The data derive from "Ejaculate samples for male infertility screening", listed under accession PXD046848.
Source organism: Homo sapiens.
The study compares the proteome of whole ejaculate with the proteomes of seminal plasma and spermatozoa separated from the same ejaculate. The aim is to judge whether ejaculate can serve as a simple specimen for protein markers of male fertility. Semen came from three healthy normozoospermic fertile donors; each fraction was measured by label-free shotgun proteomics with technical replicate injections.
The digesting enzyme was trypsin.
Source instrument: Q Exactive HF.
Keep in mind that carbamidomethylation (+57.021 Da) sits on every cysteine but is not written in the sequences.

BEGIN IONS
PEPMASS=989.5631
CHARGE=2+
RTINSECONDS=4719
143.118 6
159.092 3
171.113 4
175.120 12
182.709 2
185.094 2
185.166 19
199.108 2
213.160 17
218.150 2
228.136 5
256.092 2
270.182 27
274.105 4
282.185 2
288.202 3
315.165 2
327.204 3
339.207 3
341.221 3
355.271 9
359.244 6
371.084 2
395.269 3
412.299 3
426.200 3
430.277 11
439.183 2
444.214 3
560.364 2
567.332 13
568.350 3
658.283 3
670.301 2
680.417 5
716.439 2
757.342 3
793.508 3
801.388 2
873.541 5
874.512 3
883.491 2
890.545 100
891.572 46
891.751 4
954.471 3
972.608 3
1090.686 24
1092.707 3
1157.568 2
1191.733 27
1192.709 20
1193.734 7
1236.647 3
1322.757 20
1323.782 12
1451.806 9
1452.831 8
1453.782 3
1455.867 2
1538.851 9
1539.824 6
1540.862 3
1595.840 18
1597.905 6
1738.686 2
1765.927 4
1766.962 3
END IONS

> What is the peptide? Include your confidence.
LVGLGSEMTTVPLLHAAIR (99%)

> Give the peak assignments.
- 143.118: int(GL-CO)
- 171.113: int(GL)
- 175.120: y1
- 185.166: a2
- 213.160: b2
- 228.136: int(GLG)
- 256.092: int(GSE-H2O)
- 270.182: b3
- 274.105: int(GSE)
- 288.202: y2
- 315.165: int(GLGS)
- 327.204: int(VGLG)
- 359.244: y3
- 430.277: y4
- 567.332: y5
- 680.417: y6
- 793.508: y7
- 873.541: y8-NH3
- 883.491: y17++
- 890.545: y8
- 972.608: y9-NH3
- 1090.686: y10
- 1191.733: y11
- 1322.757: y12
- 1451.806: y13
- 1538.851: y14
- 1595.840: y15

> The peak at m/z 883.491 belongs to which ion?
Peak at m/z 883.491, assigned y17++: the last 17 residues (GLGSEMTTVPLLHAAIR), charge 2+.